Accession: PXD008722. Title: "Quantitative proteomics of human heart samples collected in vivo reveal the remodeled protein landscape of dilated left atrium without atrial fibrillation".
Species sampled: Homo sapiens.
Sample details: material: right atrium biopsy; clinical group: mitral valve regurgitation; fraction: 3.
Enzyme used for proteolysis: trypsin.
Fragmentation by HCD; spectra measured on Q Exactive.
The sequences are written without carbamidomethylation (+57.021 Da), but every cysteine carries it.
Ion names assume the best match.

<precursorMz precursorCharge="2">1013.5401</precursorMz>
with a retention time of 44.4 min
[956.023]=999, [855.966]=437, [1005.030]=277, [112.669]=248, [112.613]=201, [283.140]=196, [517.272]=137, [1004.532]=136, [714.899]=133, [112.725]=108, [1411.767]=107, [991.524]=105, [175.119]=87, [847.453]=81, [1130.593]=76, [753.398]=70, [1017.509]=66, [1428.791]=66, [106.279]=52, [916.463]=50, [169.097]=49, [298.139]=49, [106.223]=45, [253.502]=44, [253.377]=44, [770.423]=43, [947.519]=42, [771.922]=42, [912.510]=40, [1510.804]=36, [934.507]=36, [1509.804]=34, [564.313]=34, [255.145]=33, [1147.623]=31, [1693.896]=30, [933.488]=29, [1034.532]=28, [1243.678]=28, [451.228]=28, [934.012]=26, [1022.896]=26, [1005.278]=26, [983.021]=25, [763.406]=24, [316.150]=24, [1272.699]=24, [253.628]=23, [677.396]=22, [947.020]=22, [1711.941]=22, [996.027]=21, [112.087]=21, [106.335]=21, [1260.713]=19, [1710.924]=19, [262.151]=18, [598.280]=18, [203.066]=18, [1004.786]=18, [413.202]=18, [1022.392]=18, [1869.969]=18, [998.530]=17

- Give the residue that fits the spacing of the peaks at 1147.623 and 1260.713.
  The observed gap, 113.090, agrees with the residue mass of leucine or isoleucine (L/I), 113.084.

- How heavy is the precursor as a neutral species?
  Neutral mass = 2 × (m/z − 1.00728) = 2025.066 Da.

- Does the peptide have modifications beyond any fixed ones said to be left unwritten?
  Negative.

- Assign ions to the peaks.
  y1 +R: 175.12
y2 +S: 262.15
y5 +PGT: 517.27
y7 +PR: 770.42
y8 +Y: 933.49
y9 +T: 1034.53
y10 +L: 1147.62
y11 +L: 1260.71
y13 +PA: 1428.79
y13++: 714.90
y14++ +N: 771.92
y16 +PA: 1710.92
y16++: 855.97
y17++ +I: 912.51
y18++ +S: 956.02
b2 +DS: 203.07
b3 +I: 316.15
b4 +P: 413.20
b6 +AN: 598.28
b14: 1509.80
y7-NH3: 753.40
y8-NH3: 916.46
y9-NH3: 1017.51
y10-NH3: 1130.59
y11-NH3: 1243.68
y13-NH3: 1411.77
y14-NH3++: 763.41
y16-NH3: 1693.90
y16-NH3++: 847.45
y18-H2O++: 947.02
y18-NH3++: 947.52
b3-H2O: 298.14
precursor-H2O++: 1004.53
precursor-NH3++: 1005.03
PA internal: 169.10
PAN internal: 283.14
PANPA internal: 451.23
PANPAL internal: 564.31
immonium R-NH3: 112.09
b14 isotope: 1510.80
y16 isotope: 1711.94

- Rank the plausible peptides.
  DSIPANPALLTYPRPGTSR (very high, 99%)

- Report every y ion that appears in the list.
  y1, y2, y5, y7, y8, y9, y10, y11, y13, y14, y16, y17 and y18.

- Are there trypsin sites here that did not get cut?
  It has none.

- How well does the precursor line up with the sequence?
  The calculated m/z equals 1013.5394; accordingly, the error equals +0.6 ppm.